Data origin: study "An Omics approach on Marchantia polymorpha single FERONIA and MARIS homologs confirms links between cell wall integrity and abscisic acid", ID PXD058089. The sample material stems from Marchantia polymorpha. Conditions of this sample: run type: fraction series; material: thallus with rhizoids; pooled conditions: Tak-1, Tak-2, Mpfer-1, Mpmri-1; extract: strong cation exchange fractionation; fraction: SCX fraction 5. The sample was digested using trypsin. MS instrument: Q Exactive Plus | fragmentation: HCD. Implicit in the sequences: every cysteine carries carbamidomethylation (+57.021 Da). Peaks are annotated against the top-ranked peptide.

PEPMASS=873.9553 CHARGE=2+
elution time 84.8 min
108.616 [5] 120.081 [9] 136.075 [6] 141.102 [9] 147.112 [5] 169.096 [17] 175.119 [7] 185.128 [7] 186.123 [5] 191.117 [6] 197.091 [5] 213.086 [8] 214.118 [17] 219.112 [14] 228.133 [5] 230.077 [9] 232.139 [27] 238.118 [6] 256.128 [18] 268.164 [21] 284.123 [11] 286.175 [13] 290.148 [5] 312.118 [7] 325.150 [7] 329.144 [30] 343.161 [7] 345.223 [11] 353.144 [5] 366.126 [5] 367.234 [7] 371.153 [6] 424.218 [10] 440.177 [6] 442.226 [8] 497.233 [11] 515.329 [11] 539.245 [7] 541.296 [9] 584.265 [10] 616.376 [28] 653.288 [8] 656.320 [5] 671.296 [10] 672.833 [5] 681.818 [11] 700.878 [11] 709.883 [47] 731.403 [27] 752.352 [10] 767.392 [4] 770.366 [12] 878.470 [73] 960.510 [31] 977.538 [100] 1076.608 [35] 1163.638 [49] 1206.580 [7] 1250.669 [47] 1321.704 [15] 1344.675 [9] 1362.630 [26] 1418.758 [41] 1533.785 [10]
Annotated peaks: 120.081 imm(F) | 141.102 internal PA-CO | 169.096 internal PA | 175.119 y1 | 186.123 a2 | 197.091 b2-NH3 | 213.086 internal DP | 214.118 b2 | 230.077 internal ND | 232.139 y2 | 238.118 internal PAS-H2O | 256.128 internal PAS | 268.164 internal SVV-H2O | 284.123 internal DPA | 286.175 internal SVV | 312.118 b3-NH3 | 329.144 b3 | 343.161 internal PASS | 345.223 y3 | 371.153 internal DPAS | 442.226 internal PASSV | 497.233 b5 | 515.329 y5 | 541.296 internal PASSVV | 584.265 b6 | 616.376 y6 | 653.288 b7-H2O | 671.296 b7 | 700.878 y14-H2O++ | 709.883 y14++ | 731.403 y7 | 752.352 b8-H2O | 767.392 y15++ | 770.366 b8 | 878.470 y8 | 960.510 y9-NH3 | 977.538 y9 | 1076.608 y10 | 1163.638 y11 | 1250.669 y12 | 1321.704 y13 | 1418.758 y14 | 1533.785 y15
Sequence: VNDPASSVVFDTGLIGR (prob. 0.99)
Modified residues: none
Calculated mass: 1745.8948 Da
Share of listed intensity explained: 84%
Backbone bonds with an ion: 14 of 16
From protein: rhamnogalacturonan endolyase (AXG93_731s1150, A0A176VQJ8)
Position in protein: 562-578
Organism: Marchantia polymorpha